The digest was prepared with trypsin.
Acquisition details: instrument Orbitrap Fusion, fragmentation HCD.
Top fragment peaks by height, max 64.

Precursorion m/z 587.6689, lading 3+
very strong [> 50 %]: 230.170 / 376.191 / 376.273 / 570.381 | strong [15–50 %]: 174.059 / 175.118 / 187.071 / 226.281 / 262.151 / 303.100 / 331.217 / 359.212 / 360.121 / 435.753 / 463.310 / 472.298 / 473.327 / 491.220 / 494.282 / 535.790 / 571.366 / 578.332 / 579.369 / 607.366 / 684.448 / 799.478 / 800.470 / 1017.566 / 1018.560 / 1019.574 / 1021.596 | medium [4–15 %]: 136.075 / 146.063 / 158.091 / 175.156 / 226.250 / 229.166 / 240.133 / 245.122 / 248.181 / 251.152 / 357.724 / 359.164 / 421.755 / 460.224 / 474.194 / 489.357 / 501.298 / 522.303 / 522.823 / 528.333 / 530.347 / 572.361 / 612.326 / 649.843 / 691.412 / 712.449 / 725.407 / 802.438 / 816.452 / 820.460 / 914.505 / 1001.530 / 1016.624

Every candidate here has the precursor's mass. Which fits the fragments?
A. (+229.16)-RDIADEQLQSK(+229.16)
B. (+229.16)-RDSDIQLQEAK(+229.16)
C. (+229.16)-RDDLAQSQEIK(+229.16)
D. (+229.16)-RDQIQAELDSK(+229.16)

The answer is D.

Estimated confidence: 99%
Assigned peaks:
376.273,y1
463.310,y2
578.332,y3
691.412,y4
820.460,y5
501.298,b2
251.152,b2++
435.753,b5++
535.790,b7++
649.843,b9++
802.438,y5-H2O
1001.530,y7-H2O
612.326,b3-NH3
725.407,b4-NH3
230.170,cleaved tag